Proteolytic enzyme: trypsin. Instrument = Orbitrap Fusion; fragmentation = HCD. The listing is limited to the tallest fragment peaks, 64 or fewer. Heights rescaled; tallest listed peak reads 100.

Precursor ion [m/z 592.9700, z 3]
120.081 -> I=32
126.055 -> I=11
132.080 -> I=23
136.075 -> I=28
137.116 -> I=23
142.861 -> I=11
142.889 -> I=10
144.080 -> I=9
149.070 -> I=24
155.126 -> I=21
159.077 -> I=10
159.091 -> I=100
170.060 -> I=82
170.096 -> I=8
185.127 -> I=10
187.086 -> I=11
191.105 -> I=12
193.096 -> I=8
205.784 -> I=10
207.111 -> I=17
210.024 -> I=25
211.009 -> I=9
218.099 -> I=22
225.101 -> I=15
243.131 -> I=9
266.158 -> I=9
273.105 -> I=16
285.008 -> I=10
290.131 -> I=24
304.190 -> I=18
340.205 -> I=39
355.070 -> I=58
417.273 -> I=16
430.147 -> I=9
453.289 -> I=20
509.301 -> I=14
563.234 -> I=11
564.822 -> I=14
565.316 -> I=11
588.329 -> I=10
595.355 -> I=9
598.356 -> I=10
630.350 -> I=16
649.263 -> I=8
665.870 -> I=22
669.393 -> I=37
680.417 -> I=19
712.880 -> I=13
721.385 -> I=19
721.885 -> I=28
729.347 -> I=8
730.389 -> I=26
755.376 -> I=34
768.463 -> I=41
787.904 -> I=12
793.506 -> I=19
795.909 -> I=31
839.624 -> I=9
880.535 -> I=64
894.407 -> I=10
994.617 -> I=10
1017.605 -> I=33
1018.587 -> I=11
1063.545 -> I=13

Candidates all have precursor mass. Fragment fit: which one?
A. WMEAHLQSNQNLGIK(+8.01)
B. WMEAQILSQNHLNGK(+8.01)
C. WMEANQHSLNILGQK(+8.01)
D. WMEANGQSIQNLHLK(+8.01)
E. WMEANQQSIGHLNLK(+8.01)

Candidate C.

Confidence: 99%
Assigned peaks: 155.126 [y1]; 340.205 [y3]; 453.289 [y4]; 680.417 [y6]; 793.506 [y7]; 880.535 [y8]; 1017.605 [y9]; 509.301 [y9 2+]; 630.350 [y11 2+]; 665.870 [y12 2+]; 730.389 [y13 2+]; 795.909 [y14 2+]; 137.116 [y1-H2O]; 266.158 [y2-NH3]; 564.822 [y10-NH3 2+]; 721.385 [y13-H2O 2+]; 721.885 [y13-NH3 2+]; 290.131 [a2]; 159.091 [immonium W]